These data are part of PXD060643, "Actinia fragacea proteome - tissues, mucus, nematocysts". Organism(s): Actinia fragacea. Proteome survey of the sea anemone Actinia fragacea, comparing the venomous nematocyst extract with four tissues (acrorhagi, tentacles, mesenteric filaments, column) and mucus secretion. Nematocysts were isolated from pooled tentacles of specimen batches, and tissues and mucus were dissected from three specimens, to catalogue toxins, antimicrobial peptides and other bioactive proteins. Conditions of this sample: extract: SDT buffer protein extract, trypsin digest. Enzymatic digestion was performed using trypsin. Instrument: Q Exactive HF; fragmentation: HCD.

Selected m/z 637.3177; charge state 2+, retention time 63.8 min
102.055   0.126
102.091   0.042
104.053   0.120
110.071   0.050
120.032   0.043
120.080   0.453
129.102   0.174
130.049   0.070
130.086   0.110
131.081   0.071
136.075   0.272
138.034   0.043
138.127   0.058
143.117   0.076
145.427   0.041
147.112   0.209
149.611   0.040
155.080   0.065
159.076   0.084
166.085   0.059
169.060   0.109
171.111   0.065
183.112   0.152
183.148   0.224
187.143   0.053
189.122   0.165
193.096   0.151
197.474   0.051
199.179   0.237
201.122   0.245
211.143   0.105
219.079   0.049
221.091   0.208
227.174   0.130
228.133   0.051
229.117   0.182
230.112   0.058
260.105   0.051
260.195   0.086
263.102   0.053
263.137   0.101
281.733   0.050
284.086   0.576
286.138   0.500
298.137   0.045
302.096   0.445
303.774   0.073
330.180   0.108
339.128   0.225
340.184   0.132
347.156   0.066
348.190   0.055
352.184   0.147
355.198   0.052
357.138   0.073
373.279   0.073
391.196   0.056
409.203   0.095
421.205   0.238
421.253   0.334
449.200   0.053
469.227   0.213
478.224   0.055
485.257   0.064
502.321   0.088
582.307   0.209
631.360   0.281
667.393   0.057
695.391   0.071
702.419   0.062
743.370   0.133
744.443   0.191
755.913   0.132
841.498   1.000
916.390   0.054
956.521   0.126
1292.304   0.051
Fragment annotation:
a1	102.055
imm M	104.053
y1-H2O	129.102
y1-NH3	130.086
y1	147.112
a2	159.076
b2-H2O	169.060
y2	260.195
b3-H2O	284.086
b3	302.096
internal-PIE	340.184
y3	373.279
y7^2+	421.253
internal-PIEE	469.227
internal-IEEL	485.257
y4	502.321
internal-PIEEL	582.307
y5	631.360
internal-PIEELL	695.391
y6	744.443
y7	841.498
Candidates:
1. EGDMPIEELLK (0.99)
Modifications: none | Matched intensity: 43% | Bonds covered: 8 of 10 | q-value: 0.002 | Protein match: Helicase domino-like isoform X1 (LOC116294002, A0A6P8HXI5) | Residues: 855-865 | Residues whose order the peaks leave open: E1-D3